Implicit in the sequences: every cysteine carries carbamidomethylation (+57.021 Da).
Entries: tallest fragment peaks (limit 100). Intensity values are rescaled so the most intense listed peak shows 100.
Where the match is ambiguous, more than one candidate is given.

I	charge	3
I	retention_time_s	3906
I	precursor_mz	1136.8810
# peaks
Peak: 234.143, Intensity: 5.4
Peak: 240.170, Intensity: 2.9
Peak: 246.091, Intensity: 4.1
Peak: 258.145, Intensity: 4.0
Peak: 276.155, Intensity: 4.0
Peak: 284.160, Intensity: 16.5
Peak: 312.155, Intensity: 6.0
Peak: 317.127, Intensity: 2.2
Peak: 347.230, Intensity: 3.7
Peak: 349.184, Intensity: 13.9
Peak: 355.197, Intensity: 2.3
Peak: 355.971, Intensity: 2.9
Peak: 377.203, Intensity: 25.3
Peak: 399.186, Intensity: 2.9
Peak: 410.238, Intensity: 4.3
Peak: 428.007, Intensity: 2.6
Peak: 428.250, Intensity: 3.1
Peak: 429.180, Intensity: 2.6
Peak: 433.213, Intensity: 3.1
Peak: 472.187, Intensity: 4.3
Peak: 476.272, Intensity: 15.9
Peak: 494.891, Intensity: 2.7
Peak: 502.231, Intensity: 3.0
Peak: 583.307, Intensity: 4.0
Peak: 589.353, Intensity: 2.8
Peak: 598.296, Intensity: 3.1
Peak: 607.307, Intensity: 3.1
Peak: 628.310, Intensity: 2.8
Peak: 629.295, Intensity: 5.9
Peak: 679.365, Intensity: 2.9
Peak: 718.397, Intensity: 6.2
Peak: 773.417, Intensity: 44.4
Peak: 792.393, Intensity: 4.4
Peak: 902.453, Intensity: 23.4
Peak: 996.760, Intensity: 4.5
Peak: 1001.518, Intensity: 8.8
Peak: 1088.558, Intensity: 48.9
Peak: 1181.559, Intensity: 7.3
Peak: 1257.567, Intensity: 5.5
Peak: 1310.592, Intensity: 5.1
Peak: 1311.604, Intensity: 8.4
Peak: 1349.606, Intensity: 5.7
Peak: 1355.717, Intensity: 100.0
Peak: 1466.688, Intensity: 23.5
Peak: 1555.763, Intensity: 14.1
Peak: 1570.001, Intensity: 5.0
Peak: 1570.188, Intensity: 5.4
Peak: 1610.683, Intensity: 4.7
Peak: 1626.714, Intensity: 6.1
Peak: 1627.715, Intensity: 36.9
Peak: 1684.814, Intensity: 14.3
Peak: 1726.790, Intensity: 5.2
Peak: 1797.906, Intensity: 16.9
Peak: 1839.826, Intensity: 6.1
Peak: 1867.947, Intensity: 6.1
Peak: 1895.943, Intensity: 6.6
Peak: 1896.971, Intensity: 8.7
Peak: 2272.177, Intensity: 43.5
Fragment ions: 349.184 y3 +SSR, 773.417 y7, 902.453 y8 +E, 1001.518 y9 +V, 1088.558 y10 +S, 1355.717 y13 +PGI, 258.145 int(GIS), 312.155 int(PVD), 355.197 int(PGIS), 399.186 int(PVDS), 472.187 int(CPVD), 583.307 int(PGISVE)
Peptide: LEDKNSGQLYAECPVDSFPGISVEPVIDSSR [tentative]
Observed mass: 3407.621 Da
Likely interfering peptide: LVNTLQADADRLEDELVTEK, 2+, precursor 1136.59. Ions: 276.155 y2, 377.203 y3, 428.250 b4, 476.272 y4, 589.353 y5, 718.397 y6

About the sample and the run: Sample organism: Schistosoma mansoni. Adult worms perfused from mice at 45 days, fixed in RNAlater, microdissected; sonicated, RapiGest denaturation, reduction/alkylation, trypsin digestion; nano-LC-MS/MS DDA on Q Exactive HF, Orbitrap Fusion (CID/HCD) or Q Exactive (geLC). The sample: material: esophageal fragment; time: adult, 45 days after mouse infection. Digestion protease: trypsin.